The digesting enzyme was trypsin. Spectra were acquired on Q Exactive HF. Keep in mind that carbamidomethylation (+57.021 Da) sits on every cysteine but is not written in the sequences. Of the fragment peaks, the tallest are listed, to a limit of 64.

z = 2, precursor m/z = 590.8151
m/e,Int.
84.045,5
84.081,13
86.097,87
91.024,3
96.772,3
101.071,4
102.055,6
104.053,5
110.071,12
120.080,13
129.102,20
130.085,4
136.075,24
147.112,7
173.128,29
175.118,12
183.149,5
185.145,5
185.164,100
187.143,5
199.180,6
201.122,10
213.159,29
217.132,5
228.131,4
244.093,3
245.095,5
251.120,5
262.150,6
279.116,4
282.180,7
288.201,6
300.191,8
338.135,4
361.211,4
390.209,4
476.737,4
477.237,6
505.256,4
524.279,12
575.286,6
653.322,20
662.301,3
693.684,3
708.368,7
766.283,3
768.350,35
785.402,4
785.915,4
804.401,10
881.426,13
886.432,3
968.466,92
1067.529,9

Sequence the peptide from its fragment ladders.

The precursor sits at m/z 590.8151 with charge 2+, so the neutral mass is 1179.616 Da.

y series, read from the C-terminus, starting from water plus a proton (19.018):
y1 175.118: +156.100 = R
y2 262.150: +87.032 = S
y4 524.279: +262.129 = possibly V + Y (order not shown)
y5 653.322: +129.043 = E
y6 768.350: +115.028 = D
y7 881.426: +113.076 = L/I
y8 968.466: +87.040 = S
y9 1067.529: +99.063 = V
Delta mass, final y ion to intact peptide (MH+): 113.09 = L/I

b series from the N-terminal end, starting value H+ (1.007):
b2 213.159: +212.152 = possibly L/I + V (order not shown)
b3 300.191: +87.032 = S

These steps get as far as LVSLDE<262.129>SR, leaving the gaps open. L is written for L/I.

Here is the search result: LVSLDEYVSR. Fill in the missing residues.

YV accounts for the 262.129 gap (calc. 262.132).
Peptide mass: 1179.614 Da (calculated).

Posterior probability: 99%
What each peak is: 84.045 imm(E-H2O); 86.097 imm(L/I); 102.055 imm(E); 136.075 imm(Y); 173.128 internal SL-CO; 175.118 y1+; 185.164 a2+; 201.122 internal SL; 213.159 b2+; 262.150 y2+; 282.180 b3-H2O+; 300.191 b3+; 524.279 y4+; 653.322 y5+; 768.350 y6+; 881.426 y7+; 968.466 y8+; 1067.529 y9+